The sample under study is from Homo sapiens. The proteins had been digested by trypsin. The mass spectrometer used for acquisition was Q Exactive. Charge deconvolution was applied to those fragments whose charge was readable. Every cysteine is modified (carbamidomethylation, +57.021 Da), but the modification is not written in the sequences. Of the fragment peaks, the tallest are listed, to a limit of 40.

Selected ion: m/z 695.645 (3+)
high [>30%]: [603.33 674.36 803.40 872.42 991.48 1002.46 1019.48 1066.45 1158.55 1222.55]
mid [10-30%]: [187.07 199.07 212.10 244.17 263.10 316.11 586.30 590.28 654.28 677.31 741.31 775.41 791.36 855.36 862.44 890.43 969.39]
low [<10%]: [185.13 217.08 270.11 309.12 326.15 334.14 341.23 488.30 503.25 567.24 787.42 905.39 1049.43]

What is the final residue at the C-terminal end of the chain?
Lysine, written K.

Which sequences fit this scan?
RIAFDAESEPNNSSGSM[+15.9949]EK - very strong

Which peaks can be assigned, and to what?
603.33 b5+; 1019.48 b9+; 991.48 a9+; 1002.46 b9-NH3+; 1066.45 y10+; 803.40 b7+; 674.36 b6+; 872.42 b8-H2O+; 890.43 b8+; 654.28 y6+; 212.10 internal PN; 775.41 a7+; 677.31 y7-CH4SO+; 855.36 y8+; 590.28 y6-CH4SO+; 741.31 y7+; 586.30 b5-NH3+; 187.07 internal DA; 969.39 y9+; 791.36 y8-CH4SO+; 316.11 internal DAE; 199.07 internal ES-H2O; 263.10 internal FD; 862.44 a8+; 567.24 y5+; 334.14 internal AFD; 905.39 b17++; 185.13 internal IA; 217.08 internal ES; 326.15 internal PNN; 488.30 b4+; 503.25 y5-CH4SO+; 1049.43 y10-NH3+; 341.23 b3+

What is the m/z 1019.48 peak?
The ion observed at m/z 1019.48 is b9+. It represents the first 9 residues (RIAFDAESE), charge 1+.

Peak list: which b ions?
b3, b4, b5, b6, b7, b8, b9 and b17.

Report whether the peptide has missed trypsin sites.
Cleavage was missed after R1, for a total of 1.